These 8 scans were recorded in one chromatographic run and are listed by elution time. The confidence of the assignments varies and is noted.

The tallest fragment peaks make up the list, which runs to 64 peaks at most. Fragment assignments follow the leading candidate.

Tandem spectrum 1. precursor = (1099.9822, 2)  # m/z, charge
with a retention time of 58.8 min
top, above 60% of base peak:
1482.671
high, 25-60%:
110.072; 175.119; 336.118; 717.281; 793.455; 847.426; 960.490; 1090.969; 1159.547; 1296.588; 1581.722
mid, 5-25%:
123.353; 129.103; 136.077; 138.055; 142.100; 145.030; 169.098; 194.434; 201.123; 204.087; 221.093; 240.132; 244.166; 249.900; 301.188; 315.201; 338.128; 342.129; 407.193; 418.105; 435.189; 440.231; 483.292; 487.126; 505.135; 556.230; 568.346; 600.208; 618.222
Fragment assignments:
m/z 110.072: imm. H
m/z 136.077: imm. Y
m/z 175.119: y_1+
m/z 201.123: internal-SL
m/z 221.093: internal-YG
m/z 418.105: b_3+
m/z 440.231: y_4+
m/z 487.126: b_4-H2O+
m/z 505.135: b_4+
m/z 600.208: b_5-H2O+
m/z 618.222: b_5+
m/z 717.281: b_6+
m/z 1090.969: precursor-H2O++
m/z 1159.547: y_10+
m/z 1296.588: y_11+
m/z 1482.671: y_13+
m/z 1581.722: y_14+
Top candidate: MC[+45.9877]HSLVGEHGEEQLYGAHR
Probability: 90%
Theoretical neutral mass: 2197.9456 Da
Precursor mass error: +1.9 ppm
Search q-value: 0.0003

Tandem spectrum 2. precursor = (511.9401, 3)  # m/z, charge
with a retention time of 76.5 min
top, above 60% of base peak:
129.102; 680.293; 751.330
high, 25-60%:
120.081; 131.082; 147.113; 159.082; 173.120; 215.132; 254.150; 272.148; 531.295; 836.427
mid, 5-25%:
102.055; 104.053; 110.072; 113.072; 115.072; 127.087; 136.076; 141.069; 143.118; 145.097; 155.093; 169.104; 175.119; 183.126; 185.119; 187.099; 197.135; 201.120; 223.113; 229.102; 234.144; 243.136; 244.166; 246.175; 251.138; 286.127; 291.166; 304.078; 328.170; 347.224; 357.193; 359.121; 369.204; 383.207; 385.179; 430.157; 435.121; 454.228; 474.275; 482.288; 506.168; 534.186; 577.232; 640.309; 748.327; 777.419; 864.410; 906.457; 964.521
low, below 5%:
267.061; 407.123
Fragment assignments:
m/z 129.102: y_1-H2O+
m/z 136.076: imm. Y
m/z 147.113: y_1+
m/z 234.144: y_2+
m/z 291.166: y_3+
m/z 454.228: y_4+
m/z 640.309: y_5+
m/z 777.419: b_8-H2O+
m/z 836.427: y_7+
m/z 964.521: y_8+
Top candidate: NADVGLKPVWYGSK
Probability: 90%
Theoretical neutral mass: 1532.7987 Da
Precursor mass error: -0.2 ppm
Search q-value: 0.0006

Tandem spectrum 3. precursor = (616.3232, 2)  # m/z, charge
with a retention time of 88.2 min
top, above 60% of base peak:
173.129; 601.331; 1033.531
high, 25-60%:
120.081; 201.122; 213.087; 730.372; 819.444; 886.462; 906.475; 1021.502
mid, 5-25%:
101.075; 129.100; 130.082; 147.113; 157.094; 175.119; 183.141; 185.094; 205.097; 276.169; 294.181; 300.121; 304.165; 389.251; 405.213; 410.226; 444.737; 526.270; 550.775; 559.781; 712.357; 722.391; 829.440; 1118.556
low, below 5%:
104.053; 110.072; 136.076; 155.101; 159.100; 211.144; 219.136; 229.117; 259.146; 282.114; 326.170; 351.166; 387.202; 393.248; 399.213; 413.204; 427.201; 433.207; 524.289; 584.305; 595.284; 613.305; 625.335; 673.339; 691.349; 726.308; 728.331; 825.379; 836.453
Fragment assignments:
m/z 104.053: imm. M
m/z 120.081: imm. F
m/z 147.113: y_1+
m/z 211.144: b_2+
m/z 276.169: y_2-H2O+
m/z 294.181: y_2+
m/z 300.121: internal-PDS
m/z 304.165: y_5-H2O++
m/z 326.170: b_3+
m/z 393.248: y_3+
m/z 410.226: y_7++
m/z 413.204: b_4+
m/z 427.201: internal-PPTM
m/z 444.737: y_8-H2O++
m/z 524.289: y_4+
m/z 526.270: internal-PPTMV
m/z 550.775: y_10-H2O++
m/z 559.781: y_10++
m/z 625.335: y_5+
m/z 673.339: internal-PPTMVF
m/z 722.391: y_6+
m/z 819.444: y_7+
m/z 906.475: y_8+
m/z 1021.502: y_9+
m/z 1118.556: y_10+
Top candidate: IPDSPPTMVFK
Probability: 99%
Theoretical neutral mass: 1230.6318 Da
Precursor mass error: +0.0 ppm
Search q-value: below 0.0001

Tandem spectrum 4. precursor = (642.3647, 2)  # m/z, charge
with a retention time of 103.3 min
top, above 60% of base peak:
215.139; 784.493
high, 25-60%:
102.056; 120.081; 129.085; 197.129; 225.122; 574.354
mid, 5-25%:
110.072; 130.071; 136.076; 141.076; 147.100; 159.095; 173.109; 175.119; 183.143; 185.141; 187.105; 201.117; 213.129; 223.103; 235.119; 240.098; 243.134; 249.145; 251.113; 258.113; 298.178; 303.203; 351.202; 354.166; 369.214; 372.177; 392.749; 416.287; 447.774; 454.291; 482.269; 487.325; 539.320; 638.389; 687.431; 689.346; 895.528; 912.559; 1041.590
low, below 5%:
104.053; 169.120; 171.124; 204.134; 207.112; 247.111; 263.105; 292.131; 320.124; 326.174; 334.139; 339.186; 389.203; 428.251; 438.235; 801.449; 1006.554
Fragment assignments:
m/z 102.056: a_1+
m/z 215.139: a_2+
m/z 225.122: b_2-H2O+
m/z 243.134: b_2+
m/z 298.178: internal-PLS
m/z 303.203: y_3+
m/z 354.166: b_3-H2O+
m/z 369.214: internal-PLSA
m/z 372.177: b_3+
m/z 392.749: y_8++
m/z 416.287: y_4+
m/z 447.774: y_9-H2O++
m/z 487.325: y_5+
m/z 539.320: internal-PLSALG
m/z 574.354: y_6+
m/z 687.431: y_7+
m/z 784.493: y_8+
m/z 895.528: y_9-NH3+
m/z 912.559: y_9+
m/z 1041.590: y_10+
Top candidate: ELEQPLSALGVK
Probability: 99%
Theoretical neutral mass: 1282.7133 Da
Precursor mass error: +1.2 ppm
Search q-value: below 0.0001

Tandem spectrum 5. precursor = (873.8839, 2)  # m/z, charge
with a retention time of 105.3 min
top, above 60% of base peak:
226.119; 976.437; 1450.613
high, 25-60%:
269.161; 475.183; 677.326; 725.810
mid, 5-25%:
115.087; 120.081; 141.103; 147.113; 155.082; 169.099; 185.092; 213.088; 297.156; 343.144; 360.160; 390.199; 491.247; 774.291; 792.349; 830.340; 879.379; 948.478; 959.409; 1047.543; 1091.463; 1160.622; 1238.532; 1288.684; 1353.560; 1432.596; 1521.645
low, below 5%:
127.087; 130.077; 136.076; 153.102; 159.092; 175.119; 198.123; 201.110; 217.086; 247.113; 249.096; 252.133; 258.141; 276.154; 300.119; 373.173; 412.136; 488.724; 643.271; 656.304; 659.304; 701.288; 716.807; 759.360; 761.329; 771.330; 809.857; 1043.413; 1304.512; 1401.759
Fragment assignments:
m/z 120.081: imm. F
m/z 127.087: internal-GP-CO
m/z 141.103: internal-PA-CO
m/z 147.113: y_1+
m/z 155.082: internal-GP
m/z 159.092: imm. W
m/z 169.099: internal-PA
m/z 185.092: internal-PS
m/z 198.123: a_3+
m/z 213.088: internal-PD
m/z 226.119: b_3+
m/z 269.161: a_4+
m/z 276.154: y_2+
m/z 297.156: b_4+
m/z 300.119: internal-DPS
m/z 373.173: y_3-NH3+
m/z 390.199: y_3+
m/z 475.183: internal-PDFD
m/z 488.724: y_8++
m/z 491.247: y_4+
m/z 643.271: internal-PAPDFD
m/z 656.304: b_7+
m/z 677.326: y_5+
m/z 701.288: internal-PSDWTN
m/z 716.807: y_12-H2O++
m/z 725.810: y_12++
m/z 761.329: y_13++
m/z 771.330: b_8+
m/z 792.349: y_6+
m/z 809.857: y_14++
m/z 879.379: y_7+
m/z 959.409: y_8-NH3+
m/z 976.437: y_8+
m/z 1091.463: y_9+
m/z 1238.532: y_10+
m/z 1353.560: y_11+
m/z 1432.596: y_12-H2O+
m/z 1450.613: y_12+
m/z 1521.645: y_13+
Top candidate: AGPAPDFDPSDWTNEK
Probability: 99%
Theoretical neutral mass: 1745.7533 Da
Precursor mass error: -0.0 ppm
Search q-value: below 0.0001

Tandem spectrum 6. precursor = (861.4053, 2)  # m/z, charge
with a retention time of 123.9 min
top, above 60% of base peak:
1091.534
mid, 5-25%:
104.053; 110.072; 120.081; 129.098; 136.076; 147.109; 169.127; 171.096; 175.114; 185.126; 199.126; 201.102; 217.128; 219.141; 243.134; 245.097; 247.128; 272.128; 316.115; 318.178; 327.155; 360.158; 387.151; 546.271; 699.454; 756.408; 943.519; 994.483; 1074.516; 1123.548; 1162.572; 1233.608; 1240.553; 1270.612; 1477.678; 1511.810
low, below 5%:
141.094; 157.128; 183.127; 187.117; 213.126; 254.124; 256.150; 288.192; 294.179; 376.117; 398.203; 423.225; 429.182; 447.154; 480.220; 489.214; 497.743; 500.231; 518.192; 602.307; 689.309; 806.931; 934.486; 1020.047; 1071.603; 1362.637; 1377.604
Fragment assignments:
m/z 104.053: imm. M
m/z 136.076: imm. Y
m/z 316.115: internal-DEA
m/z 360.158: b_3+
m/z 376.117: internal-MDE
m/z 387.151: internal-DEAA
m/z 447.154: internal-MDEA
m/z 489.214: internal-PPMY
m/z 497.743: y_7++
m/z 546.271: y_8++
m/z 994.483: y_7+
m/z 1074.516: y_8-NH3+
m/z 1091.534: y_8+
m/z 1162.572: y_9+
m/z 1233.608: y_10+
m/z 1477.678: y_12+
Top candidate: LMDEAAPPMYIWER
Probability: 90%
Theoretical neutral mass: 1720.7953 Da
Precursor mass error: +0.4 ppm
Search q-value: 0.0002

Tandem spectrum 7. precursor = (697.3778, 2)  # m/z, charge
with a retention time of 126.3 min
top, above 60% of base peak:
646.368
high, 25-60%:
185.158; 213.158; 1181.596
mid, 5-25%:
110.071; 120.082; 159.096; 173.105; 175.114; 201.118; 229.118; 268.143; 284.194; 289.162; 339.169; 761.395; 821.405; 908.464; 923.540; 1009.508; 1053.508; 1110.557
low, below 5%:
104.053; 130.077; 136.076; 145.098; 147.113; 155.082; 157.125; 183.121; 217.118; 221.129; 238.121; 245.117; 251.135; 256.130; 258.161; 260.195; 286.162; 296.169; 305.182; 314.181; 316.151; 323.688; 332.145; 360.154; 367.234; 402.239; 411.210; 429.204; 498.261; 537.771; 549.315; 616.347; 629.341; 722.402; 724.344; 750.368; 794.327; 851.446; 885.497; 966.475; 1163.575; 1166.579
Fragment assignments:
m/z 120.082: imm. F
m/z 213.158: b_2+
m/z 284.194: b_3+
m/z 289.162: y_3+
m/z 323.688: y_6++
m/z 360.154: internal-FDP
m/z 367.234: b_4-H2O+
m/z 549.315: y_5+
m/z 629.341: y_6-NH3+
m/z 646.368: y_6+
m/z 761.395: y_7+
m/z 908.464: y_8+
m/z 1009.508: y_9+
m/z 1110.557: y_10+
m/z 1163.575: y_11-H2O+
m/z 1181.596: y_11+
Top candidate: VLATTFDPFLGGR
Probability: 99%
Theoretical neutral mass: 1392.7402 Da
Precursor mass error: +0.6 ppm
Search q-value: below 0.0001

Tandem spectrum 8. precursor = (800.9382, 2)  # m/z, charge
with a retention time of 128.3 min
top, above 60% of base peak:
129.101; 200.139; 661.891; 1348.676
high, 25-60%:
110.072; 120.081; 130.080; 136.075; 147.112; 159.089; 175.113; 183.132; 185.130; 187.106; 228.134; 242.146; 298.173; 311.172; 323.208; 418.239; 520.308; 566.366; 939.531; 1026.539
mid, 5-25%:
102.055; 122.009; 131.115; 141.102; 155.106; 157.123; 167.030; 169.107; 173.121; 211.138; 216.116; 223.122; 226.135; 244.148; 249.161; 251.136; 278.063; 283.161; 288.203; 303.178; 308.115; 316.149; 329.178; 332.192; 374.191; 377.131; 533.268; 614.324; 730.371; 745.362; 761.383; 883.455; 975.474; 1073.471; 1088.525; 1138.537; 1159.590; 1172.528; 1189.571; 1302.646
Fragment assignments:
m/z 102.055: imm. E
m/z 120.081: imm. F
m/z 129.101: y_1-H2O+
m/z 136.075: imm. Y
m/z 147.112: y_1+
m/z 242.146: b_2+
m/z 311.172: b_3-H2O+
m/z 329.178: b_3+
m/z 520.308: y_4+
m/z 883.455: y_7+
m/z 1159.590: y_9+
Top candidate: IQSIYLESFPIYK
Probability: 80%

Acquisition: Derived from Gallus gallus. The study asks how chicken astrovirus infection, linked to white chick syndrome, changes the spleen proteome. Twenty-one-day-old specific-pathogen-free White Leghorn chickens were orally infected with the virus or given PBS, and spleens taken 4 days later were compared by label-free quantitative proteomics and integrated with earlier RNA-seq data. Spleen homogenized in SDS buffer, FASP digestion with trypsin/LysC after TCEP reduction and MMTS alkylation; nanoAcquity UPLC RP-18 160 min gradient, Q Exactive, data-dependent top-12 MS/MS, label-free quantification. Sample details: strain: specific-pathogen-free White Leghorn; material: spleen; time: 4 days post-infection. Peptides were produced with trypsin as the protease. Instrument: Q Exactive.